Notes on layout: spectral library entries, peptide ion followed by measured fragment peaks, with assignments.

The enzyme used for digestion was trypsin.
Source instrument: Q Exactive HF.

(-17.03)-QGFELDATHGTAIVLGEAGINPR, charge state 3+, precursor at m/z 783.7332
120.081 8 immonium F
129.102 16
174.160 33
185.164 5
187.071 6 int DA
255.144 9 y2-NH3
258.108 6 int GEA
272.171 17 y2
300.156 6 int LDA
386.214 11 y3
393.155 12
411.164 6
445.171 14 b4
451.158 16
497.201 6
499.298 13 y4
539.210 7
556.320 46 y5
561.745 7 b11-H2O^2+
597.263 12 b12-H2O^2+
609.303 9
627.358 33 y6
633.360 6
642.791 6
643.290 8
652.293 10
655.310 10
663.307 8
665.290 23
671.291 7
674.291 10
679.286 9
680.291 11
683.304 24
687.368 11
688.291 10
688.794 11
699.339 5
701.316 15
702.286 7
702.787 7
703.363 14
703.419 9
704.354 7
704.405 7
712.348 5 b14^2+
713.389 7
729.304 6
743.344 10
743.849 13
756.398 23 y7
765.292 21
813.419 100 y8
926.504 40 y9
1025.574 18 y10
1122.481 7 b11-H2O
1193.518 7 b12-H2O
1211.529 56 b12
1306.619 5
1324.616 56 b13
1423.681 27 b14
1424.685 30 b14 13C
1474.084 5
2372.968 5
Assignment confidence: confident, 99%